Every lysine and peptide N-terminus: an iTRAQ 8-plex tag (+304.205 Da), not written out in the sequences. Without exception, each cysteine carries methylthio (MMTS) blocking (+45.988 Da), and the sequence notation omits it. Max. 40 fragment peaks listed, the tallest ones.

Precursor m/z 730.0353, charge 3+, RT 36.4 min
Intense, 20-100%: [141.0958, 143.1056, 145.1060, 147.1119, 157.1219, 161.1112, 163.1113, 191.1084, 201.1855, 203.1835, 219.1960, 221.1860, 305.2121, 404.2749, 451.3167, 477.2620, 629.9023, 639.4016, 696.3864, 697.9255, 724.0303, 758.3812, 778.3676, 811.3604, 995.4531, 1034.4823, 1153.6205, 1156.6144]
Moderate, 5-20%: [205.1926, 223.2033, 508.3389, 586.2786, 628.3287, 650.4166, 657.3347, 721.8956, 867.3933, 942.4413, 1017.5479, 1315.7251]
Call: GDWN[Deamidated]GAGAHTNYSTK
Posterior probability: 75%
Peaks accounted for: intact tag at 305.2121, y1 at 451.3167, b2 at 477.2620, b9 2+ at 586.2786, y3 at 639.4016, precursor-H2O 3+ at 724.0303, b4 at 778.3676, y6 at 1017.5479, b8 at 1034.4823

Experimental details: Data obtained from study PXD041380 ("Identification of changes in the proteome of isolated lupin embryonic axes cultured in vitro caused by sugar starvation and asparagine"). Organisms in this study: Lupinus albus and Lupinus mutabilis. The study asks how sugar starvation and asparagine feeding change the proteome of lupin embryonic axes, with a focus on lipid breakdown, peroxisomes and autophagy. Embryonic axes of white lupin and Andean lupin were isolated from imbibed seeds and cultured for 96 h in the dark on Heller medium with or without 60 mM sucrose, each with or without 35 mM asparagine. Proteins were compared by multiplexed iTRAQ labelling in three independent experiments. Recorded for this sample: material: embryonic axes; time: 96 h in vitro culture; medium: Heller medium. enzyme=trypsin. Data acquired on Q Exactive.